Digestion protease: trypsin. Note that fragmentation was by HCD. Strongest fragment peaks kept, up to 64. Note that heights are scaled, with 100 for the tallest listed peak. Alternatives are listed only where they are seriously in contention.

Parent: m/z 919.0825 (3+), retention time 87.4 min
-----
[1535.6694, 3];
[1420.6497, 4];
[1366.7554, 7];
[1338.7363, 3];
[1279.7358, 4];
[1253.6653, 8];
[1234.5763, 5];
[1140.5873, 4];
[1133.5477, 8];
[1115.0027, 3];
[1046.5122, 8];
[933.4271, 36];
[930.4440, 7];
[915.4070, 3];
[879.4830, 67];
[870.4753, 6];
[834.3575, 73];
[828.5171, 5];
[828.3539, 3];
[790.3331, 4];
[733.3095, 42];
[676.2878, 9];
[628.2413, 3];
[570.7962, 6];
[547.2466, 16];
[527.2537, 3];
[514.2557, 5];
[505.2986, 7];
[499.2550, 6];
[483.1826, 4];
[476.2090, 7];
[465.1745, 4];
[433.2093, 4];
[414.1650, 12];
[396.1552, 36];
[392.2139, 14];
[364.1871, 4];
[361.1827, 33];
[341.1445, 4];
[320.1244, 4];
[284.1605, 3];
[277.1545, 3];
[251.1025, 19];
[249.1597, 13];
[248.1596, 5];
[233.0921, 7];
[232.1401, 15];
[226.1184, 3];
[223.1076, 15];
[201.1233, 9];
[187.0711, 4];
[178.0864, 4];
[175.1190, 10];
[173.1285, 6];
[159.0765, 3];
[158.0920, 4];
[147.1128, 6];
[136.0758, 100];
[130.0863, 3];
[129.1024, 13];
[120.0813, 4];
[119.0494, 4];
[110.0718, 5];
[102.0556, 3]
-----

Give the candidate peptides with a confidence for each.
YSYISYSNNKDGETSLVTGEADEGR
Certainty: near certain, 99%
Could also be: -

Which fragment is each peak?
102.06 -> Imm-E, 136.08 -> Imm-Y, 158.09 -> y1-NH3+, 159.08 -> internal-TG, 173.13 -> internal-IS-CO, 175.12 -> y1+, 187.07 -> internal-GE, 201.12 -> internal-IS, 223.11 -> a2+, 232.14 -> y2+, 233.09 -> b2-H2O+, 249.16 -> internal-YI-CO, 251.10 -> b2+, 277.15 -> internal-YI, 361.18 -> y3+, 364.19 -> internal-SYI, 396.16 -> b3-H2O+, 414.17 -> b3+, 476.21 -> y4+, 499.26 -> a4+, 527.25 -> b4+, 547.25 -> y5+, 676.29 -> y6+, 733.31 -> y7+, 834.36 -> y8+, 915.41 -> y9-H2O+, 933.43 -> y9+, 1046.51 -> y10+, 1115.00 -> y21++, 1133.55 -> y11+, 1420.65 -> y14+, 1535.67 -> y15+